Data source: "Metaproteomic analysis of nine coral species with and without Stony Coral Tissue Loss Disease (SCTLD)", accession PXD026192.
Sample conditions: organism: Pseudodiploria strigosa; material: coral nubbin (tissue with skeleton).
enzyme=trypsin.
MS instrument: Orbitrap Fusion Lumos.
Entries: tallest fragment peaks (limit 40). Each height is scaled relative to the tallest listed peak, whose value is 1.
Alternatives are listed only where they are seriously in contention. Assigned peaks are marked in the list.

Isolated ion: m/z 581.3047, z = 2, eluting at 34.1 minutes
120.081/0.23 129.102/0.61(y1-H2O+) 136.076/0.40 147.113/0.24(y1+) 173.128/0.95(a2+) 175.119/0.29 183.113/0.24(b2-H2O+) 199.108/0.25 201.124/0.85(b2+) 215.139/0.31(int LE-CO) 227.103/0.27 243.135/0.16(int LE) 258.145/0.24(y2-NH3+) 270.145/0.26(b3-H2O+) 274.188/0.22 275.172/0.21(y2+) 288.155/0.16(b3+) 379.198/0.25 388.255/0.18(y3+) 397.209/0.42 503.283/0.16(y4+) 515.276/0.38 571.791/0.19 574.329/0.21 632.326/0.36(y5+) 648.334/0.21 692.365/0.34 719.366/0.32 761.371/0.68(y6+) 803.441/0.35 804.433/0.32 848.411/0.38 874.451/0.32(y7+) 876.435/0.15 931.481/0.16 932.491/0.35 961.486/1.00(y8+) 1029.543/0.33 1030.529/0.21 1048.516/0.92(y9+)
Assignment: ISSLEEDLQK (prob. 0.99)
Mods: none; Theoretical neutral mass: 1160.5925 Da; Error: +2.0 ppm; Matched intensity: 56%; Bond coverage: 9 of 9; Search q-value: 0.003